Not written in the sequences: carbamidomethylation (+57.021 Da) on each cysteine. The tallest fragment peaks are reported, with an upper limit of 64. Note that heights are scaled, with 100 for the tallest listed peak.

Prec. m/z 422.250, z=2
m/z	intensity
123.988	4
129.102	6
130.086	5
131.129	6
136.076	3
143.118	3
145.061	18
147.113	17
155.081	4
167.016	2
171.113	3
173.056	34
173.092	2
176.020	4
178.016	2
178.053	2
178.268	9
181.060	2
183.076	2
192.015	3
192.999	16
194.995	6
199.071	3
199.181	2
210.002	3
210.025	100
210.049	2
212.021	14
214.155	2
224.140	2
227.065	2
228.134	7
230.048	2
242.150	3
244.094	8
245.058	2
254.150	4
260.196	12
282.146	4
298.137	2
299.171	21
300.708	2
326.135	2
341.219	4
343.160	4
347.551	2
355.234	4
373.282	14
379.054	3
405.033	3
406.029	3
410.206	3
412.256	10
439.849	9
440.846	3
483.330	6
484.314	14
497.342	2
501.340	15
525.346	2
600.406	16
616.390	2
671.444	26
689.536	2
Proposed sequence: [Carbamyl]-EAVQLLK, probability 0.90
PTMs: carbamylation on the N-terminus
Calculated mass: 842.4862 Da
Intensity explained: 47%
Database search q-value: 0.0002
Protein: Large ribosomal subunit protein uL4 (Rpl4, Q9D8E6)
Protein positions: 166-172
Organism: Mus musculus
Observed mass: 842.485 Da
Stretches of unproven order: none
Identified fragments: y1-H2O = 129.102, y1-NH3 = 130.086, a1 = 145.061, y1 = 147.113, b1 = 173.056, b2 = 244.094, y2 = 260.196, internal AVQ = 299.171, y5^2 = 300.708, internal VQL = 341.219, b3 = 343.160, internal QLL = 355.234, y3 = 373.282, internal AVQL = 412.256, y4-H2O = 483.330, y4-NH3 = 484.314, y4 = 501.340, y5 = 600.406, y6 = 671.444

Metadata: The sample was taken from Mus musculus. Conditions of this sample: material: liver; time: adult; extract: 80S ribosome (monosome) proteins. Cleavage enzyme: trypsin. MS/MS on Orbitrap Fusion Lumos, fragmentation by HCD.